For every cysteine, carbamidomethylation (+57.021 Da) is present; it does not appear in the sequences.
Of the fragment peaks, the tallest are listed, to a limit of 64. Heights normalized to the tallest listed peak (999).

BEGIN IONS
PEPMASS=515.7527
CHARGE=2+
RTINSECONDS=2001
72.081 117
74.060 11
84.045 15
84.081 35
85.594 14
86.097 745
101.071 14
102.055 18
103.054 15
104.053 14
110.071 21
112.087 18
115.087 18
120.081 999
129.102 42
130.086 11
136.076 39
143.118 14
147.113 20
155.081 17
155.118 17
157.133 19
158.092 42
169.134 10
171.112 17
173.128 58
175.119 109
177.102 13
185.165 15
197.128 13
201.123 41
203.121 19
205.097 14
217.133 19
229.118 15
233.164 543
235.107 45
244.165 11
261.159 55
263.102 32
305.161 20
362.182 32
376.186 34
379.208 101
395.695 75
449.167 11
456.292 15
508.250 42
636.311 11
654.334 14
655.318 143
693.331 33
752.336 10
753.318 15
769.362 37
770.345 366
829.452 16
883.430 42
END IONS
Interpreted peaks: 175.119 (y1 +R), 379.208 (y3 +GF), 508.250 (y4 +Q(deam)), 655.318 (y5 +F), 770.345 (y6 +D), 883.430 (y7 +I), 261.159 (b2 +FI), 376.186 (b3 +D), 158.092 (y1-NH3), 305.161 (y2-NH3), 362.182 (y3-NH3), 752.336 (y6-H2O), 753.318 (y6-NH3), 233.164 (a2), 177.102 (GF-CO internal), 201.123 (ID-CO internal), 205.097 (GF internal), 229.118 (ID internal), 235.107 (DF-CO internal), 263.102 (DF internal), 449.167 (DFQ(deam)G internal), 86.097 (immonium L/I), 112.087 (immonium R-NH3), 120.081 (immonium F)
Peptide call: FIDFQ(deam)GFR
Match confidence: 99%
Elemental formula: C50H67N11O13; Monoisotopic mass: 1029.4920 Da; Bonds covered: 6 of 7; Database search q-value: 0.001; Taxon: Coprothermobacter proteolyticus; Measured neutral mass: 1029.491 Da

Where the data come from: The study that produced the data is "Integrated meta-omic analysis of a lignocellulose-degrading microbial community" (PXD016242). Sample details: organism: SEM1b microbial consortium (Ruminiclostridium thermocellum, Coprothermobacter proteolyticus, Methanothermobacter thermautotrophicus and others); material: cells from culture; medium: spruce cellulose medium; time: 13 h. The protein sample was treated with trypsin for digestion. Tandem mass spectra were obtained on Q Exactive by means of HCD fragmentation.